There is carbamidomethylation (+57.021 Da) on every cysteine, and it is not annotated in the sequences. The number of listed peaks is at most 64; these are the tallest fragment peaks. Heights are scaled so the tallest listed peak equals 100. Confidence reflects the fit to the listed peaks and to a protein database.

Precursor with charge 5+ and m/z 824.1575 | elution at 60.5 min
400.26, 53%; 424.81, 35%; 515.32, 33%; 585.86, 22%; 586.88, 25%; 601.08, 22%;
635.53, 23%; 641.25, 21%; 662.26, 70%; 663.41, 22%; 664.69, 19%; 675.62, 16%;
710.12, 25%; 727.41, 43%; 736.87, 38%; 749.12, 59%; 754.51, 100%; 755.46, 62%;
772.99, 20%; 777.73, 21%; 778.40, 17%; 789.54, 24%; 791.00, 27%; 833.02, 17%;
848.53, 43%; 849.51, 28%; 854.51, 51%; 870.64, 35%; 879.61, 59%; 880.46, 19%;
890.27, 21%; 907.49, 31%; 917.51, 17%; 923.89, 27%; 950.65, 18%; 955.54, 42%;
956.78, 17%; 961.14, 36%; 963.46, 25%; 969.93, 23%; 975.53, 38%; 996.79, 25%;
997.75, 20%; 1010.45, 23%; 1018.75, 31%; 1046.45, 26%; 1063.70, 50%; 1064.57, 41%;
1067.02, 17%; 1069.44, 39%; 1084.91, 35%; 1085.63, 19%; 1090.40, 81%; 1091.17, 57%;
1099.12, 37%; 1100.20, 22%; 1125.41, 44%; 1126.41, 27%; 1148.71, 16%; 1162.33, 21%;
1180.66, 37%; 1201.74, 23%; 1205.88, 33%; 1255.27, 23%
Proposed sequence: REEGYM[Oxidation]LDDSHCVVSDSEAYHLGQEETDWFDKPR
Probability correct: 99%
Mods: oxidation on M6 | Precursor mass error: -0.6 ppm | Intensity explained: 44% | Cleavages seen: 16 of 33 | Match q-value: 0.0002 | Observed mass: 4115.751 Da | Stretches of unproven order: R1-D8, S10-V13, S17-E18, H21-E25, K32-R34
What each peak is: {"y3": 400.26, "y6^2+": 424.81, "y4": 515.32, "y5": 662.26, "y5 iso1": 663.41, "y18^3+": 736.87, "y6": 848.53, "y6 iso1": 849.51, "b14^2+": 854.51, "y14^2+": 879.61, "b16^2+": 955.54, "y15^2+": 961.14, "y7": 963.46, "b25^3+": 975.53, "b8": 1010.45, "b26^3+": 1018.75, "b18^2+": 1063.70, "b19^2+": 1099.12, "b9": 1125.41, "b9 iso1": 1126.41, "y19^2+": 1162.33, "b20^2+": 1180.66, "b30^3+": 1201.74, "y20^2+": 1205.88, "y21^2+": 1255.27}

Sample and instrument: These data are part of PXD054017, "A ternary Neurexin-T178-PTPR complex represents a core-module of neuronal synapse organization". The study covers Mus musculus and Rattus norvegicus. Sample details: material: brain membrane fraction; treatment: affinity purification with anti-NRX1A; method: Orbitrap Elite, CID top10. Proteins were subjected to digestion with trypsin. Fragmentation | CID. Fragments were measured at unit resolution, so match them within 0.5 m/z.